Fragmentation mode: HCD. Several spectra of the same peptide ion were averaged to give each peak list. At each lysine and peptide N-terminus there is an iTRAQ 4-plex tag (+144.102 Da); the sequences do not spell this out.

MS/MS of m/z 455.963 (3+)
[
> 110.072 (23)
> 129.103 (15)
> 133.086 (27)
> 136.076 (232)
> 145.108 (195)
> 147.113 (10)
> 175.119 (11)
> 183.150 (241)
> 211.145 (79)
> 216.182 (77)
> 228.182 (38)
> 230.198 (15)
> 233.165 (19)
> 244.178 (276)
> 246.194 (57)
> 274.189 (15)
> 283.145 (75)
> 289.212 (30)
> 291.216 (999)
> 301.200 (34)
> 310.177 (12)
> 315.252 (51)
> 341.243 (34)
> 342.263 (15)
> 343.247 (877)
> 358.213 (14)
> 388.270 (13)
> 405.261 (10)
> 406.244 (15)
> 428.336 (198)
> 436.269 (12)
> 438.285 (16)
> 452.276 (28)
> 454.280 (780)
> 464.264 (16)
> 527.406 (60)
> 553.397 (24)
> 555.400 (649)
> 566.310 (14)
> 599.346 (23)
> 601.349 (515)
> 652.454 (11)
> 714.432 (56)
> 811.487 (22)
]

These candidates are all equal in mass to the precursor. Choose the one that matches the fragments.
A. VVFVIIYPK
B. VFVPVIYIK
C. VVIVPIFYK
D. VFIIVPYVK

Best fit: C

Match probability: 0.99
Explained peaks:
  291.216 y1
  343.247 b2
  454.280 y2
  555.400 b4
  601.349 y3
  244.178 b1
  183.150 int(PI-28)
  136.076 Imm-Y
  428.336 a3
  145.108 whole tag
  211.145 int(PI)
  216.182 a1
  527.406 a4
  714.432 y4
  315.252 a2
  811.487 y5
  406.244 y5^2+
  274.189 y1-17
  358.213 int(PIF)
  436.269 y2-18
  652.454 b5